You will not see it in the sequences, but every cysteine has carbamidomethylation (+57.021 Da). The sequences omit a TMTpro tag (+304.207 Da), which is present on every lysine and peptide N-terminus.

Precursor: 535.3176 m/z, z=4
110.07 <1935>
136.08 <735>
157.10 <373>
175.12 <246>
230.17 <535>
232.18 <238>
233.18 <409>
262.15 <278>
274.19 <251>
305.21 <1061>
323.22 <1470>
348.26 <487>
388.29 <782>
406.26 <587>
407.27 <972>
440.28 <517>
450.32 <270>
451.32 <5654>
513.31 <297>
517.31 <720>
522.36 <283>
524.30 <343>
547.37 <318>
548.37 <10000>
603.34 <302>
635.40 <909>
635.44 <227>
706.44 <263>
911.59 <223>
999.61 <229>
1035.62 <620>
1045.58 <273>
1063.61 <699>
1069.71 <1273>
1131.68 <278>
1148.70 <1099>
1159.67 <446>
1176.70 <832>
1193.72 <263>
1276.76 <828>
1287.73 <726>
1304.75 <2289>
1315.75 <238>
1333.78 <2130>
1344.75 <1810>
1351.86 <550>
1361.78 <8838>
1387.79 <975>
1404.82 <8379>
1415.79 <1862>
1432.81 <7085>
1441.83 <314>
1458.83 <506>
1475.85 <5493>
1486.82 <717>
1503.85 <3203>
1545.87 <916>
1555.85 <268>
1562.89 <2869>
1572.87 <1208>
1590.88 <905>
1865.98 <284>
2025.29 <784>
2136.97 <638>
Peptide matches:
1. RRPWYIQGAASPK [99%]
Monoisotopic mass: 2137.2406 Da
Precursor error: +0.3 ppm
Bonds covered: 8 of 12
Protein's organism: Rattus norvegicus
Measured neutral mass: 2137.241 Da
Order not shown by the fragments: R1-Y5
Marked peaks:
| m/z | ion |
|---|---|
| 548.37 | y2 |
| 1361.78 | b8 |
| 1404.82 | a9 |
| 1432.81 | b9 |
| 451.32 | y1 |
| 1475.85 | a10 |
| 1503.85 | b10 |
| 1562.89 | a11 |
| 1304.75 | b7 |
| 1333.78 | a8 |
| 1415.79 | b9-NH3 |
| 1344.75 | b8-NH3 |
| 1572.87 | b11-H2O |
| 1148.70 | a6 |
| 305.21 | intact tag |
| 635.40 | y3 |
| 1590.88 | b11 |
| 1176.70 | b6 |
| 1276.76 | a7 |
| 136.08 | immonium Y |
| 1287.73 | b7-NH3 |
| 1486.82 | b10-NH3 |
| 1063.61 | b5 |
| 1035.62 | a5 |
| 1159.67 | b6-NH3 |
| 706.44 | y4 |

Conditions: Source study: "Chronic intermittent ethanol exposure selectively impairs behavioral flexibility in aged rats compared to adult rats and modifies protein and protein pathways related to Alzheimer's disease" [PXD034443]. Sample origin: Rattus norvegicus. The sample: material: hippocampus; time: aged (70 weeks old at start); tmt mix: ethanol gavage and water gavage rats; fraction: 20. The sample was digested using trypsin. MS/MS acquired on Q Exactive HF.